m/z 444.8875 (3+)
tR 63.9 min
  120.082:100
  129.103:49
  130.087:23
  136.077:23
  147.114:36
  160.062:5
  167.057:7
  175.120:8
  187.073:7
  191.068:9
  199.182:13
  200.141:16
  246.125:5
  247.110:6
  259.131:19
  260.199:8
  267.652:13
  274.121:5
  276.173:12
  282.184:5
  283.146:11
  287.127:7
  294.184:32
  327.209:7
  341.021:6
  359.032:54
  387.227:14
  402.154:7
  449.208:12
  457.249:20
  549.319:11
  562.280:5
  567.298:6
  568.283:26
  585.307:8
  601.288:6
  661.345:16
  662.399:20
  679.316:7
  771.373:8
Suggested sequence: FK[Carboxymethyl]DLGEQYFK - moderate, 70%
Ions assigned: imm(F) at 120.082; y1-H2O at 129.103; y1 at 147.114; y2 at 294.184; y4-NH3 at 568.283; imm(Y) at 136.077; y1-NH3 at 130.087; y3 at 457.249; b3 at 449.208; y2-H2O at 276.173; y6 at 771.373; y4 at 585.307; internal-GE at 187.073; y4-H2O at 567.298

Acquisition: The biological material was derived from Sus scrofa. Experimental condition: material: small intestinal submucosa; treatment: decellularized (commercial). The proteins were cleaved with trypsin. MS instrument: Orbitrap Fusion.